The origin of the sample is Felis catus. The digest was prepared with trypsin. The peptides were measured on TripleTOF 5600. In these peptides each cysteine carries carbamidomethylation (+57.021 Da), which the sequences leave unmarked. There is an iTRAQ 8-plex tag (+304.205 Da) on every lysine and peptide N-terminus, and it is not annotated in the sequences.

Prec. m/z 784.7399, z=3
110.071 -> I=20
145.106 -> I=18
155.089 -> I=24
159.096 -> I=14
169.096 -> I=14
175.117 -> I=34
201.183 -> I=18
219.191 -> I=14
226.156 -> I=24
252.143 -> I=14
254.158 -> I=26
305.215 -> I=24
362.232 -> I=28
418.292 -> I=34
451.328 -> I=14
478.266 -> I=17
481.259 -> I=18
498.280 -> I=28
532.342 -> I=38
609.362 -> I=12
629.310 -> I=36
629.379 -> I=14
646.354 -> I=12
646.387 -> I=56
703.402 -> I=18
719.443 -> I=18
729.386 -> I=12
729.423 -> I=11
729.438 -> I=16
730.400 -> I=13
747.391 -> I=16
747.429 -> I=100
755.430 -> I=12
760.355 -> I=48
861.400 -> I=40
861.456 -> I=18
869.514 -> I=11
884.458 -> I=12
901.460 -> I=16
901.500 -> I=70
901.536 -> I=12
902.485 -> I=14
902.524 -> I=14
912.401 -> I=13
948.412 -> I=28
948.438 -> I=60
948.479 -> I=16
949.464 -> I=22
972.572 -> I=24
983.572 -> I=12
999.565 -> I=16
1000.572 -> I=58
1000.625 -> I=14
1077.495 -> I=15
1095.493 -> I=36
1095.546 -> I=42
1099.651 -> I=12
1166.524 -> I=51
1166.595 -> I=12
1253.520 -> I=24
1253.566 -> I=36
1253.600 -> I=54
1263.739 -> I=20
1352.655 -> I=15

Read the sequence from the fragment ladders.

The precursor at m/z 784.7399 with charge 3+ has a neutral mass of 2351.198 Da.

y-ion ladder, read starting at the C-terminus, from H2O plus a proton (19.018):
y1 175.117: +156.099 = R
y 498.280: +323.163 = a gap (residues unknown)
y 629.310: +131.030 = M
y 760.355: +131.045 = M
y 861.400: +101.045 = T
y 948.438: +87.038 = S
y 1095.493: +147.055 = F
y 1166.524: +71.031 = A
y 1253.566: +87.042 = S
Gap from the last y ion to MH+: 1098.64 = a gap (residues unknown)

b series, read from the N-terminus, beginning at a proton (1.007):
b1 418.292: +417.285 = L/I with the terminal +304.21
b2 532.342: +114.050 = N
b3 646.387: +114.045 = N
b4 747.429: +101.042 = T
b6 901.500: +154.071 = a mass that would fit G + P
b7 1000.572: +99.072 = V
b8 1099.651: +99.079 = V

Combined: LNNT[gap 154.071]VVSAFSTMM[gap 323.163]R. These steps give only the mass of each gap. L stands for leucine or isoleucine, which have the same mass.

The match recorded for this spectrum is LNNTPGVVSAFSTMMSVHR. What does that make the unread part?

Gap 154.071 -> PG (154.074)
Gap 323.163 -> SVH (323.159)
Total: 2351.203 Da calculated, 2351.198 Da from the precursor.

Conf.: 99%
Annotation: 110.07 is H immonium; 175.12 is y1; 418.29 is b1; 481.26 is y4-NH3; 498.28 is y4; 532.34 is b2; 629.31 is y5; 646.39 is b3; 729.42 is b4-H2O; 730.40 is b4-NH3; 747.43 is b4; 760.36 is y6; 861.40 is y7; 884.46 is b6-NH3; 901.50 is b6; 948.44 is y8; 972.57 is a7; 1000.57 is b7; 1077.50 is y9-H2O; 1095.49 is y9; 1099.65 is b8; 1166.52 is y10; 1253.57 is y11; 1352.66 is y12